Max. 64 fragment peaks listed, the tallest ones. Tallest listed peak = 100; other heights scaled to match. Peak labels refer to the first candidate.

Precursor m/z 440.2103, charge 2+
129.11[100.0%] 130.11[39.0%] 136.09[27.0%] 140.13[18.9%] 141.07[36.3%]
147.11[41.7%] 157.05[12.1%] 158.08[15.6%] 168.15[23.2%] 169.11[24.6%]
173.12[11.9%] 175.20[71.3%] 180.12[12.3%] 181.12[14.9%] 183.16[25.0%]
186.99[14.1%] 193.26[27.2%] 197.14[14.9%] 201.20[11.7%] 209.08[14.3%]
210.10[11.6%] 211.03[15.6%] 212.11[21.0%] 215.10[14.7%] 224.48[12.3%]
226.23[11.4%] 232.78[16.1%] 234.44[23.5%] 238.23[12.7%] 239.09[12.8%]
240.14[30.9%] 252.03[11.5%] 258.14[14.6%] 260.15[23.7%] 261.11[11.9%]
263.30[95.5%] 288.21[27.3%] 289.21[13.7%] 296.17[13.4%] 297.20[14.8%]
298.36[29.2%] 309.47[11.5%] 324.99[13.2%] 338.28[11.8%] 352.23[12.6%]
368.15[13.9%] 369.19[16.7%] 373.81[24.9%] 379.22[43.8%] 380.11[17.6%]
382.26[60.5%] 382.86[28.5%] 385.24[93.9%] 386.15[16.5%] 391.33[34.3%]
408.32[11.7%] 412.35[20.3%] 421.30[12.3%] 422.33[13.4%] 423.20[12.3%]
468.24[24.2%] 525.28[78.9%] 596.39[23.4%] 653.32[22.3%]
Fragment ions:
175.20	y1 +R
288.21	y2 +L
385.24	y3 +P
468.24	y4-H3PO4
525.28	y5-H3PO4
263.30	y5-H3PO4²⁺
596.39	y6-H3PO4
653.32	y7-H3PO4
168.15	b2-H2O
169.11	b2-NH3
239.09	b3-H2O
240.14	b3-NH3
296.17	b4-H2O
158.08	a2 or y1-NH3
391.33	p-H3PO4²⁺
386.15	y3 isotope
Peptide call: QGAGT(+79.97)PLR
Estimated confidence: high
Alternative assignments: none found
PTMs: phosphorylation on T5
Elemental formula: C33H59N12O14P
Calculated mass: 878.4011 Da
Mass error: +5.6 ppm
Order not shown by the fragments: Q1-T5

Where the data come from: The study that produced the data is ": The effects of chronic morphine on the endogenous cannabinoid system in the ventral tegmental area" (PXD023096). The biological material was derived from Rattus norvegicus. Sample conditions: strain: Sprague Dawley; material: ventral tegmental area tissue; extract: RIPA lysate, SDS-PAGE in-gel trypsin digest. Note that the instrument was Orbitrap Fusion Lumos. Fragment masses are of low resolution, good to about 0.5 m/z.